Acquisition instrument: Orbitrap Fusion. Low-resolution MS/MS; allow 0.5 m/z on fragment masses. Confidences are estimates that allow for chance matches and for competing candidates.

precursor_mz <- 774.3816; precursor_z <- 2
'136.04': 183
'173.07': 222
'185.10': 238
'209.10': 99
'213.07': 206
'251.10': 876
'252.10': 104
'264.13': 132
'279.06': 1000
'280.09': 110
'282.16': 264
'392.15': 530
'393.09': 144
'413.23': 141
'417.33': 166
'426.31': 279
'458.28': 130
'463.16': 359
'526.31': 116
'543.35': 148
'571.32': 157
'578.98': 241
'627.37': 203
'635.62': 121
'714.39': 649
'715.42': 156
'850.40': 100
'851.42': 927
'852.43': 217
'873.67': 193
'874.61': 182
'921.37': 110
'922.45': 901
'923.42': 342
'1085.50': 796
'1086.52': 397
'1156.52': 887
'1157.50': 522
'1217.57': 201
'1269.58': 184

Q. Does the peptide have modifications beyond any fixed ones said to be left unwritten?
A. Affirmative: a heavy SILAC label on R13.

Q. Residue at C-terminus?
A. R = arginine.

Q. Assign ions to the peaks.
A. y1 (185.10) | y2 (282.16) | y3 (413.23) | y4 (526.31) | y5 (627.37) | y6 (714.39) | y7 (851.42) | y7++ (426.31) | y8 (922.45) | y9 (1085.50) | y9++ (543.35) | y10 (1156.52) | y10++ (578.98) | y11 (1269.58) | y11++ (635.62) | b2 (279.06) | b3 (392.15) | b4 (463.16) | b8 (921.37) | y2-H2O (264.13) | y7-H2O++ (417.33) | a2 (251.10) | immonium Y (136.04) | b3 iso1 (393.09) | y6 iso1 (715.42) | y7 iso1 (852.43) | y8 iso1 (923.42) | y9 iso1 (1086.52) | y10 iso1 (1157.50)

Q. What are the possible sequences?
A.
  DYIAYAHSTIMPR[Label:13C(6)15N(4)] (confidence 99%)